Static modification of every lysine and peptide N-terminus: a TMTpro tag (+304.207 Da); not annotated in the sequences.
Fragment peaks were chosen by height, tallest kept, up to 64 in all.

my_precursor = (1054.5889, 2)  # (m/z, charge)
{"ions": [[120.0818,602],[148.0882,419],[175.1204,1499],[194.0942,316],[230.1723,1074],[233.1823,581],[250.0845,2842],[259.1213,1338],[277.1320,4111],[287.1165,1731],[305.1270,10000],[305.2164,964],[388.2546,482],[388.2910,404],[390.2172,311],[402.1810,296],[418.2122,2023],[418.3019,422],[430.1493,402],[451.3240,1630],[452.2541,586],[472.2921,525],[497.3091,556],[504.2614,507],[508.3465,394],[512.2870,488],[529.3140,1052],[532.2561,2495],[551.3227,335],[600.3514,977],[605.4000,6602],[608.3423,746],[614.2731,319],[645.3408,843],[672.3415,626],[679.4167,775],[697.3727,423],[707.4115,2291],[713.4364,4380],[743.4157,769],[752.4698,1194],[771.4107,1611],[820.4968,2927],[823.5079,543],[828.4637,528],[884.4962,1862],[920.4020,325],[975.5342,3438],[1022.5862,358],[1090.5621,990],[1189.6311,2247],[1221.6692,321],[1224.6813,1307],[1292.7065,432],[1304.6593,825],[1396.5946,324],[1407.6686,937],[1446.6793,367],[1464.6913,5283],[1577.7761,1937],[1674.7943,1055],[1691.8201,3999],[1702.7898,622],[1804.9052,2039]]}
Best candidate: HGSANINDRSMLGK
ID confidence: 90%
Next best: none
Modifications: only the fixed ones; Molecular formula: C76[13C]14H152N24[15N]4O27S; Theoretical neutral mass: 2107.1454 Da; Error: +8.5 ppm; Share of listed intensity explained: 11%; Bonds covered: 5 of 13; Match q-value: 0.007; Protein: phospholipase D (Pld1, F6WKY8); Organism: Mus musculus; Precursor neutral mass: 2107.163 Da
Peak annotations:
305.2164 → tag ion
451.3240 → y1
508.3465 → y2
743.4157 → a5
752.4698 → y4
771.4107 → b5
884.4962 → b6
1224.6813 → y8

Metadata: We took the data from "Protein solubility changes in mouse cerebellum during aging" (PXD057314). Species of origin: Mus musculus. Recorded for this sample: run type: fraction series; material: cerebellum; fraction: 42. Peptides were generated by digestion with trypsin. Recorded with HCD fragmentation (instrument: Orbitrap Exploris 480).